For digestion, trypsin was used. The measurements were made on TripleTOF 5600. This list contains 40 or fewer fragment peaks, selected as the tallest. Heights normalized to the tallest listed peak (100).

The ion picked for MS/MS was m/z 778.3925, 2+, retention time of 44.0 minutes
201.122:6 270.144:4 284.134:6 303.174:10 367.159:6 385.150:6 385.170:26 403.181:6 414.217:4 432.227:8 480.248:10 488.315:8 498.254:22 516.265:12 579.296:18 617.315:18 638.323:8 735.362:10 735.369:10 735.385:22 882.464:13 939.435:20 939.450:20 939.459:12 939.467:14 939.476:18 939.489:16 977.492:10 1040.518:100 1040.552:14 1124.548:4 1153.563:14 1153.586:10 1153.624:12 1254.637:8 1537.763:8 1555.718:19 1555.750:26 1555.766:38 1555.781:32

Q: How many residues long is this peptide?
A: 14 residues long.

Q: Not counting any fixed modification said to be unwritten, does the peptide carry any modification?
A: The answer is no.

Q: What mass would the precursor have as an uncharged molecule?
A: M = (m/z − 1.00728) × 2 = 1554.770 Da.

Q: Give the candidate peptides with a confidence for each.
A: DSVTITGFGVFEQR
Match probability: 0.99
Other contenders: none in contention

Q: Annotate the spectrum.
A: 201.122 (internal-VT), 303.174 (y(2)), 385.170 (b(4)-H2O), 403.181 (b(4)), 414.217 (y(3)-H2O), 432.227 (y(3)), 498.254 (b(5)-H2O), 516.265 (b(5)), 579.296 (y(4)), 617.315 (b(6)), 735.385 (y(6)), 882.464 (y(7)), 939.467 (y(8)), 977.492 (b(10)), 1040.518 (y(9)), 1124.548 (b(11)), 1153.586 (y(10)), 1254.637 (y(11)), 1555.766 (prec)

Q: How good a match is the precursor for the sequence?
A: Error +1.7 ppm vs. calculated m/z 778.3912.

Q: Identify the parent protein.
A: DNA-binding protein HupB (hup, Q9ZHC5, Mycolicibacterium smegmatis), residues 40 to 53 (not unique: other genes encoding it, 1).

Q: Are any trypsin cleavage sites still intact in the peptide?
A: There are none.

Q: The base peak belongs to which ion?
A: m/z 1040.518 corresponds to y(9), i.e. the last 9 residues (TGFGVFEQR), charge 1+.